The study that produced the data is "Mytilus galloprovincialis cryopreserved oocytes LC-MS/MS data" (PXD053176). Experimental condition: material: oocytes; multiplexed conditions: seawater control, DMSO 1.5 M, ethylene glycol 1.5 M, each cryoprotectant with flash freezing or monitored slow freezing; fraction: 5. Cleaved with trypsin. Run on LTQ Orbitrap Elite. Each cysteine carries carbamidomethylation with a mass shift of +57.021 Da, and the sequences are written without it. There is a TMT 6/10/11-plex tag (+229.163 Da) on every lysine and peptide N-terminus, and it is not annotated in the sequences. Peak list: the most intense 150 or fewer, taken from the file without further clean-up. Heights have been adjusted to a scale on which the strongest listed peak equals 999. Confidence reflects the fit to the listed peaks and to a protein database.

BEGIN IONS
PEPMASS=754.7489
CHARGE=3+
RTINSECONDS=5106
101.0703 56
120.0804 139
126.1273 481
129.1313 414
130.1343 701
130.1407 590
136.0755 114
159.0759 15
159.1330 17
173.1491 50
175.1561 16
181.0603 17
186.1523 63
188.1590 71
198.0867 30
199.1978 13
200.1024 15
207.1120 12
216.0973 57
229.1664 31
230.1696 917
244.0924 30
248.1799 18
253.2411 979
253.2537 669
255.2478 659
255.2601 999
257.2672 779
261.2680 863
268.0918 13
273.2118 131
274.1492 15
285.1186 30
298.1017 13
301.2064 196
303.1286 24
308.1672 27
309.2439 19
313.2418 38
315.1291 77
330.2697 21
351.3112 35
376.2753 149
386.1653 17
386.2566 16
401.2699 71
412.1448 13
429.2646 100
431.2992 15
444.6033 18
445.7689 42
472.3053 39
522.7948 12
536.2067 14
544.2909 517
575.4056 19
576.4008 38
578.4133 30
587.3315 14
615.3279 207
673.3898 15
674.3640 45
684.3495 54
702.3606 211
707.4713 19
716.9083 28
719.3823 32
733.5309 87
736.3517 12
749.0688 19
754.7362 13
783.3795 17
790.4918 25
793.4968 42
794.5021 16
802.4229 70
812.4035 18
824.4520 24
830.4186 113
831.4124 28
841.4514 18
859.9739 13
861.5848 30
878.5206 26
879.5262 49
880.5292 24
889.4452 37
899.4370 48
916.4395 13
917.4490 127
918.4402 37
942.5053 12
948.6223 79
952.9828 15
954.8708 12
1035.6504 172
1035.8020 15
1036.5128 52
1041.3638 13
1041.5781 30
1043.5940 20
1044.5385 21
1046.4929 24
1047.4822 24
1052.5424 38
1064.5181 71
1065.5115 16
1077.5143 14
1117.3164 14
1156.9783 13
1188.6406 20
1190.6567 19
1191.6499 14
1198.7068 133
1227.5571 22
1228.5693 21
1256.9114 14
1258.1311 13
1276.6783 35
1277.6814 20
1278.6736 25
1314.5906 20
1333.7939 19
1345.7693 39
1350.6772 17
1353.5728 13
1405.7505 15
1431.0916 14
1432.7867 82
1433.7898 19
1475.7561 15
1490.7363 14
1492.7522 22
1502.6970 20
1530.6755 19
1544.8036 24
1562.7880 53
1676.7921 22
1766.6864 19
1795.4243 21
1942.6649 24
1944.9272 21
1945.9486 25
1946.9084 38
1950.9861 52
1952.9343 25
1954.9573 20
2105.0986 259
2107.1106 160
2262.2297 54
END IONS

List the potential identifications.
AQDASQSFYSSQKK (almost certain)

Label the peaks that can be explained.
| m/z | ion |
|---|---|
| 376.2753 | y1 |
| 733.5309 | y2 |
| 861.5848 | y3 |
| 431.2992 | y3++ |
| 948.6223 | y4 |
| 1035.6504 | y5 |
| 1198.7068 | y6 |
| 1345.7693 | y7 |
| 673.3898 | y7++ |
| 716.9083 | y8++ |
| 824.4520 | y10++ |
| 859.9739 | y11++ |
| 301.2064 | b1 |
| 429.2646 | b2 |
| 544.2909 | b3 |
| 615.3279 | b4 |
| 702.3606 | b5 |
| 830.4186 | b6 |
| 917.4490 | b7 |
| 1064.5181 | b8 |
| 684.3495 | b5-H2O |
| 812.4035 | b6-H2O |
| 899.4370 | b7-H2O |
| 1047.4822 | b8-NH3 |
| 273.2118 | a1 |
| 401.2699 | a2 |
| 587.3315 | a4 |
| 674.3640 | a5 |
| 802.4229 | a6 |
| 749.0688 | precursor-NH3+++ |
| 2262.2297 | precursor |
| 285.1186 | internal SQS-H2O |
| 303.1286 | internal SQS |
| 315.1291 | internal QDA |
| 101.0703 | imm Q |
| 120.0804 | imm F |
| 136.0755 | imm Y |
| 230.1696 | tag ion |
| 126.1273 | reporter |
| 129.1313 | reporter |
| 130.1343 | reporter |
| 130.1407 | reporter |

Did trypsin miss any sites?
The peptide has 1, after K13.

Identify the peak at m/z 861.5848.
That's y3 at m/z 861.5848, in other words the last 3 residues (QKK), charge 1+.

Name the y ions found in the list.
y1, y2, y3, y4, y5, y6, y7, y8, y10 and y11.

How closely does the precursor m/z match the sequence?
Error -0.5 ppm vs. calculated m/z 754.7493.